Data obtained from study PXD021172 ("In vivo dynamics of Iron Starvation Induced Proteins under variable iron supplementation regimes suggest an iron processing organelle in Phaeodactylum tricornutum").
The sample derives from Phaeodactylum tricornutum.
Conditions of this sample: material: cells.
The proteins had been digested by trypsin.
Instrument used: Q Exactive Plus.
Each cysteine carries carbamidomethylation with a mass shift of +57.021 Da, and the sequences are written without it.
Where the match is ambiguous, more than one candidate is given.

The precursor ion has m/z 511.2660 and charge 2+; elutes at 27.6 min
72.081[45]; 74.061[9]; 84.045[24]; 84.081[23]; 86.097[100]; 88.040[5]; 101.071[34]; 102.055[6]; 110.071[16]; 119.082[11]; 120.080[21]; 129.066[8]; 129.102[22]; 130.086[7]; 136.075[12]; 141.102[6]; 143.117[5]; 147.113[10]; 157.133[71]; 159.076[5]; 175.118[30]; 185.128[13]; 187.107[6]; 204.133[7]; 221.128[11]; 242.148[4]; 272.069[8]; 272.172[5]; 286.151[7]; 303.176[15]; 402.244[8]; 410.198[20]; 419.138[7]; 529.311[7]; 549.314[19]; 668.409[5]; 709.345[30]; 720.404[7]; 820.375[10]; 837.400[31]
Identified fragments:
175.118	y1 +R
303.176	y2 +Q
402.244	y3 +V
549.314	y4 +F
709.345	y5 +C
837.400	y6 +Q
185.128	b2 +AI
286.151	y2-NH3
820.375	y6-NH3
157.133	a2
242.148	internal-IQ
72.081	Imm-V
84.045	Imm-Q-NH3
86.097	Imm-L/I
101.071	Imm-Q
120.080	Imm-F
Interpretation: AIQCFVQR (98%)
Precursor mass error: -0.0 ppm; Explained intensity: 67%; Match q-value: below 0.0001; Observed mass: 1020.517 Da; Residues the ladder does not order: A1-I2